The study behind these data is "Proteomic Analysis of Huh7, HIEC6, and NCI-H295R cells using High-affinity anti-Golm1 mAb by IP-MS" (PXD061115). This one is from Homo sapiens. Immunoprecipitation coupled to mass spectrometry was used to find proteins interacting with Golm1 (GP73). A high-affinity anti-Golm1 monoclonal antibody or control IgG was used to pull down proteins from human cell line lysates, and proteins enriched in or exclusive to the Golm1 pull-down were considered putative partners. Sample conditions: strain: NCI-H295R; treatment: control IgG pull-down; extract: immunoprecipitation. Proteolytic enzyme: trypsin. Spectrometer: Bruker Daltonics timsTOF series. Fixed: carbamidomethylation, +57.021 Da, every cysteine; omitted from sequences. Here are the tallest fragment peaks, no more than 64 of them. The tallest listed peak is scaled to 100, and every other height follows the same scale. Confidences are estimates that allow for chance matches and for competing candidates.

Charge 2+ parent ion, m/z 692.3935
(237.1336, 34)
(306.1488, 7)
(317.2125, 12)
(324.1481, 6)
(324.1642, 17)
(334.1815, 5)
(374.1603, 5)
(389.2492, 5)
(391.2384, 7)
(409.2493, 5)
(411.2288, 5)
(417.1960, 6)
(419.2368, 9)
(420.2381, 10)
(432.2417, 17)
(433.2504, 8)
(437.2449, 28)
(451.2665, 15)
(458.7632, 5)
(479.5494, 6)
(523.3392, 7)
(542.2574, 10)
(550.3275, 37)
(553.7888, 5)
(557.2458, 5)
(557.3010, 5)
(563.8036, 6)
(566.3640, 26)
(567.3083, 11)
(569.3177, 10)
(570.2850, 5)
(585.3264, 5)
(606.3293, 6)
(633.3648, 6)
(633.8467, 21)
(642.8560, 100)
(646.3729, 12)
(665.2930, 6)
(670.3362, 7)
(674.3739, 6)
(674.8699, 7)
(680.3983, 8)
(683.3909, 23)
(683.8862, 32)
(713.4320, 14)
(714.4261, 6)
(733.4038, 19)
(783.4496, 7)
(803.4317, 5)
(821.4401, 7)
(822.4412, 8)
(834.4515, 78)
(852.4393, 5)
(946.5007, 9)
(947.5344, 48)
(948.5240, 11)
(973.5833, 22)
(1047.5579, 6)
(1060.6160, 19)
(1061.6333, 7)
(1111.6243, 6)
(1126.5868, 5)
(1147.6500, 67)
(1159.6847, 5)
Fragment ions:
  317.2125 y3
  432.2417 y4
  646.3729 y6
  733.4038 y7
  834.4515 y8
  947.5344 y9
  1060.6160 y10
  1147.6500 y11
  642.8560 y12^2
  237.1336 b2
  324.1642 b3
  437.2449 b4
  550.3275 b5
  633.8467 y12-18^2
  419.2368 b4-18
  633.3648 b6-18
  821.4401 b8-18
  411.2288 b8-18^2
  553.7888 b11-18^2
  683.3909 precursor-18^2
  417.1960 internal STIN(deam)
  451.2665 internal HSLL
  683.8862 precursor-18^2+i
Likeliest peptide: VHSLLTSTIN(deam)GIK
Confidence: almost certain
Competing matches: nothing close
Modified residues: deamidation on N10
Formula: C61H106N16O20
Monoisotopic mass: 1382.7769 Da
Explained intensity: 66%
Bond coverage: 9 of 12
Protein match: Unconventional myosin-Vb (MYO5B, Q9ULV0)
Order not shown by the fragments: T8-I9, G11-K13